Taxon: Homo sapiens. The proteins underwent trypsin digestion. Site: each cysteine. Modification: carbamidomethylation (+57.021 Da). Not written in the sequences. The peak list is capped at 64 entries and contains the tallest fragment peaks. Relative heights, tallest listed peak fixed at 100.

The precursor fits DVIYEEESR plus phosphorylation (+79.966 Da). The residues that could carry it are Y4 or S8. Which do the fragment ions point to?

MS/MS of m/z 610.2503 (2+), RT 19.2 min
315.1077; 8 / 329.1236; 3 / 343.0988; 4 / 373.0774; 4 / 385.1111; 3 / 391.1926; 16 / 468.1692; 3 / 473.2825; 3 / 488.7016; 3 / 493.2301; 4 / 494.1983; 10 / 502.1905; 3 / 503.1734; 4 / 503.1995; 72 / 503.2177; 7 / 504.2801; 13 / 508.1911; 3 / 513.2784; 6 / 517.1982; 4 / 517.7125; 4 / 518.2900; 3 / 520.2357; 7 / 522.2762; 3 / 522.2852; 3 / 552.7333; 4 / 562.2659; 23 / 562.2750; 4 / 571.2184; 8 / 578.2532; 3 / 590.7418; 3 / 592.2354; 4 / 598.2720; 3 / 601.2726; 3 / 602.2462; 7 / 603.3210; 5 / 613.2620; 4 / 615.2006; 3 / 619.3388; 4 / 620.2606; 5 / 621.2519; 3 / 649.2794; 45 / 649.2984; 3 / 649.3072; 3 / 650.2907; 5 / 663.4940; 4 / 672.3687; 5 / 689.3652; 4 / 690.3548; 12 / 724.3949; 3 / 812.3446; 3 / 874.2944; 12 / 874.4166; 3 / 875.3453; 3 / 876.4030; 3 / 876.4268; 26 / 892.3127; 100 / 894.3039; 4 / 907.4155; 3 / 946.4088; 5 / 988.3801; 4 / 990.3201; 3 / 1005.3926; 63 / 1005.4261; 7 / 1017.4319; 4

The site turns out to be Y4: DVIY[Phospho]EEESR. Judged by y3 at 391.1926, b4 at 571.2184 and y5 at 649.2794, the fit is to Y4 and not to S8.

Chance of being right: 0.99
Labelled peaks:
| m/z | ion |
|---|---|
| 373.0774 | int(Y[Phospho]E) |
| 391.1926 | y3 |
| 494.1983 | y7-H2O^2 |
| 503.1995 | y7^2 |
| 520.2357 | y4 |
| 552.7333 | y8^2 |
| 571.2184 | b4 |
| 649.2794 | y5 |
| 874.2944 | y6-H2O |
| 892.3127 | y6 |
| 1005.3926 | y7 |